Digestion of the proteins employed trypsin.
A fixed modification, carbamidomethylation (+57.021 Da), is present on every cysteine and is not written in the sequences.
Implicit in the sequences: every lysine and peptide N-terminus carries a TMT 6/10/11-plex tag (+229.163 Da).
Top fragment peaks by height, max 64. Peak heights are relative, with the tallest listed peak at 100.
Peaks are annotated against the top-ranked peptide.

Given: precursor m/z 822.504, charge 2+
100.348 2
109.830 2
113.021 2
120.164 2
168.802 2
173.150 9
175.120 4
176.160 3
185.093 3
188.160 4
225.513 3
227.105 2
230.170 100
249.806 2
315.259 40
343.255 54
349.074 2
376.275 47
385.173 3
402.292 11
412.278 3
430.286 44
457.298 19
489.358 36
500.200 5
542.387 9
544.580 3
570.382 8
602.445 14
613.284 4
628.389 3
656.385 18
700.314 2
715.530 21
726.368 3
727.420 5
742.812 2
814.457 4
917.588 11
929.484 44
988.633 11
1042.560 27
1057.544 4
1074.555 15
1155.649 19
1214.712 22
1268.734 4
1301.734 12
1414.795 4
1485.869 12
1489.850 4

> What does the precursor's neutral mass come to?
Subtract 1.00728 from the m/z and multiply the result by 2: 1642.993 Da.

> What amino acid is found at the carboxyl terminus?
Lysine, i.e. K.

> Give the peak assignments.
376.275,y1
489.358,y2
602.445,y3
715.530,y4
917.588,y6
988.633,y7
1214.712,y9
1301.734,y10
343.255,b1
430.286,b2
656.385,b4
727.420,b5
814.457,b6
929.484,b7
1042.560,b8
1155.649,b9
1268.734,b10
412.278,b2-H2O
315.259,a1
402.292,a2
628.389,a4
185.093,SP internal
227.105,PE internal
385.173,SPEA internal
500.200,PEASD internal
613.284,PEASDL internal
230.170,tag ion

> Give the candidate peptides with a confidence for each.
LSPEASDLIIK, 99%

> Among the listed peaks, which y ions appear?
y1, y2, y3, y4, y6, y7, y9 and y10.

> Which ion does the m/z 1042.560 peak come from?
The m/z 1042.560 peak is b8, meaning the first 8 residues (LSPEASDL), charge 1+.

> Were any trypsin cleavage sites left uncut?
Zero missed sites.

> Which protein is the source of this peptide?
Serine/threonine-protein kinase LATS1 (LATS1, O95835), residues 977 to 987.